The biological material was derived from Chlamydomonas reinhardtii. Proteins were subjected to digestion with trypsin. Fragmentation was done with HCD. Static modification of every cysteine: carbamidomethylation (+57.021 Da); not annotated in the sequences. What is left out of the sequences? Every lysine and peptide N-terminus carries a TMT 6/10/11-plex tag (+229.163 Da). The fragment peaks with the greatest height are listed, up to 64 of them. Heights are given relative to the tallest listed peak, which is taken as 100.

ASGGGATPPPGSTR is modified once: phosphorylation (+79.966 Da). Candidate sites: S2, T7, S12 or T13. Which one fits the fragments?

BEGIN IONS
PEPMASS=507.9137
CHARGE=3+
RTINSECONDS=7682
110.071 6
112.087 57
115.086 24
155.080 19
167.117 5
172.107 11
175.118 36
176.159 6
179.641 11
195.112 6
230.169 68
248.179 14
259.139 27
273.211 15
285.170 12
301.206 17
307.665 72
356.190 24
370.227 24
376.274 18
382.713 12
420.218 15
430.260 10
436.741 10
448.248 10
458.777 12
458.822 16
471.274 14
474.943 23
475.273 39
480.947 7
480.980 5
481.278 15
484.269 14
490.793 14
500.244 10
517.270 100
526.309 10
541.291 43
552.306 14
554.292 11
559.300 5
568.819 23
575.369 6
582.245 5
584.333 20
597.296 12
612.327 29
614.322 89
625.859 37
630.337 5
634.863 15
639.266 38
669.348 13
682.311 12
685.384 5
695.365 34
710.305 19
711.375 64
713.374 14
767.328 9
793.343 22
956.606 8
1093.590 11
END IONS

AS(ph)GGGATPPPGSTR, with S2 as the site. Ion evidence (b4 at 582.245, b5 at 639.266 and b6 at 710.305) fits S2, not T7. A fit to y6^2+ at 307.665, y5 at 517.270 and y6 at 614.322 is obtained with S2 and not with S12. y6^2+ at 307.665, y5 at 517.270 and y6 at 614.322 will fit S2 but will not fit T13.

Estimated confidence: very strong, 99%
Fragment ions:
y1 175.118
y4 420.218
y5 517.270
y5^2+ 259.139
y6 614.322
y6^2+ 307.665
y7 711.375
y7^2+ 356.190
b1 301.206
b4 582.245
b5 639.266
b6 710.305
y5-17 500.244
y6-17 597.296
b2-98 370.227
b4-98 484.269
b5-98 541.291
b6-98 612.327
b7-98 713.374
b7-18 793.343
a1 273.211
a6 682.311
PG internal 155.080
PP-28 internal 167.117
PP internal 195.112
R-17 immonium 112.087
tag ion 230.169